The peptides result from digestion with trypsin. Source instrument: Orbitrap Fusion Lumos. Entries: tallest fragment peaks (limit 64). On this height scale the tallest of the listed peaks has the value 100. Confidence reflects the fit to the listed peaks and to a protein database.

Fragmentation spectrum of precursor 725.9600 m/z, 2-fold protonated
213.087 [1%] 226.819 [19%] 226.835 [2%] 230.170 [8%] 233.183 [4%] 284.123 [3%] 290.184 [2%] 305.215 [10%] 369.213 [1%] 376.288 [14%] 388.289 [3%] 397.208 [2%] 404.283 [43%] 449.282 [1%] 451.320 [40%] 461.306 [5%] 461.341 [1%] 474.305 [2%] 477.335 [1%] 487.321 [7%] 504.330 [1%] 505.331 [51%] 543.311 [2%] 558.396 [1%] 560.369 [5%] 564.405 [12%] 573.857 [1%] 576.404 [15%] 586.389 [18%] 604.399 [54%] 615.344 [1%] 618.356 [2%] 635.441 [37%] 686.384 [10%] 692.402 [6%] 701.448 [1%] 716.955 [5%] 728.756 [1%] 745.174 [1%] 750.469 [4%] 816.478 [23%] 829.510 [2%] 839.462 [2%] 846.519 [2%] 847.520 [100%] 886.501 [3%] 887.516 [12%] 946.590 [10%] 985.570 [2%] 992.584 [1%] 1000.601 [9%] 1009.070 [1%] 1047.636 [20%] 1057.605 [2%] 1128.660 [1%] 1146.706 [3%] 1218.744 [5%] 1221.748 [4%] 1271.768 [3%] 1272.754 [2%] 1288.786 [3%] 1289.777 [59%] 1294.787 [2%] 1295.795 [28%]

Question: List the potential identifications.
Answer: [+304.2071]-VTVPDAIK[+304.2071]
How sure: 99%

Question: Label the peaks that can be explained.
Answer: int PD = 213.087, int PDA = 284.123, tag ion = 305.215, a1 = 376.288, int PDAI = 397.208, b1 = 404.283, y1 = 451.320, a2 = 477.335, b2-H2O = 487.321, b2 = 505.331, y2 = 564.405, a3 = 576.404, b3-H2O = 586.389, b3 = 604.399, y3 = 635.441, b4 = 701.448, p-H2O 2+ = 716.955, y4 = 750.469, b5 = 816.478, y5-H2O = 829.510, y5 = 847.520, b6 = 887.516, y6 = 946.590, b7 = 1000.601, y7 = 1047.636

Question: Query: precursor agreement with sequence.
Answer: The m/z should be 725.9599 in theory, so the error is +0.2 ppm.

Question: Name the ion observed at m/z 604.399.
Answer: Ion b3 is the peak at m/z 604.399: the first 3 residues (VTV), charge 1+.

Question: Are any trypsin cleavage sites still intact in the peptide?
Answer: No site was missed.

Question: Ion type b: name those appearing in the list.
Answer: b1, b2, b3, b4, b5, b6 and b7.